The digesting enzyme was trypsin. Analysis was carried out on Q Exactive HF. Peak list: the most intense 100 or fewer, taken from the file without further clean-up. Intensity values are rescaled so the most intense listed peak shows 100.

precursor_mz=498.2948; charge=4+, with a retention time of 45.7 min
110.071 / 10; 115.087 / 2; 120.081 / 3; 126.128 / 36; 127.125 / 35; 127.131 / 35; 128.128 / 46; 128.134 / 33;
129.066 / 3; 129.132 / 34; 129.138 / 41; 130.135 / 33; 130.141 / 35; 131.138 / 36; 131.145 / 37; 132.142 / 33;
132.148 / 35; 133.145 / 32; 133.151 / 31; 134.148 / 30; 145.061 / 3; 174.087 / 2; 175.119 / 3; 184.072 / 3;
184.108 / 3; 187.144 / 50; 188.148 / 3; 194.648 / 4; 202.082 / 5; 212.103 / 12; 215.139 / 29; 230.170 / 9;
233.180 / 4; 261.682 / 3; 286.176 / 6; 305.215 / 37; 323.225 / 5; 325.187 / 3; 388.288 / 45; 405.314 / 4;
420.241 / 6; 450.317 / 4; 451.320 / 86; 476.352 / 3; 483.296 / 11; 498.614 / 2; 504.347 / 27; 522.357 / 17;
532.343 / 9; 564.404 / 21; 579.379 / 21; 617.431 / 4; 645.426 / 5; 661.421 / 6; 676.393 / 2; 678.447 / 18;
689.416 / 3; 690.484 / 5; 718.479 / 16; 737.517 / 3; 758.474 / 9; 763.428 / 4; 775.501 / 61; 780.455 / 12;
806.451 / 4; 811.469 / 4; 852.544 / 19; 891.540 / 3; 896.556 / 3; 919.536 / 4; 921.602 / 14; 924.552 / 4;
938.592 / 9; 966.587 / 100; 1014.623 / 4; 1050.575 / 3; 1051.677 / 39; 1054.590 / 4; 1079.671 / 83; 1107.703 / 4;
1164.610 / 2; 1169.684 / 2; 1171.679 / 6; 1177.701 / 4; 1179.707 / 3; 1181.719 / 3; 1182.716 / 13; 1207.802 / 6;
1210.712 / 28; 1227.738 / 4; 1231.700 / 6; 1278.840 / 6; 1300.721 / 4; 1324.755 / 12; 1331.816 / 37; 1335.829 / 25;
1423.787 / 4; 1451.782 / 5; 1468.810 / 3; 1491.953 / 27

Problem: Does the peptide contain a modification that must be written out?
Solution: Affirmative: a TMTpro tag on the N-terminus, a TMTpro tag on K2 and a TMTpro tag on K10.

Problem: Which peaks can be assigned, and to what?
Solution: y1+ (451.320); y2+ (522.357); y2++ (261.682); y3+ (579.379); y5+ (780.455); b1+ (420.241); b2+ (852.544); b3+ (966.587); b4+ (1079.671); b5+ (1210.712); b6+ (1324.755); b8+ (1468.810); y2-H2O+ (504.347); y5-NH3+ (763.428); b8-NH3+ (1451.782); a3+ (938.592); a4+ (1051.677); a5+ (1182.716); tag ion (305.215); tag reporter (126.128); tag reporter (127.125); tag reporter (127.131); tag reporter (128.128); tag reporter (128.134); tag reporter (129.132); tag reporter (129.138); tag reporter (130.135); tag reporter (130.141); tag reporter (131.138); tag reporter (131.145); tag reporter (132.142); tag reporter (132.148); tag reporter (133.145); tag reporter (133.151); tag reporter (134.148)

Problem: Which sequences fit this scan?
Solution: (+304.21)-DK(+304.21)NLMNSGAK(+304.21) (near certain)

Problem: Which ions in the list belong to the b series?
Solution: b1, b2, b3, b4, b5, b6 and b8.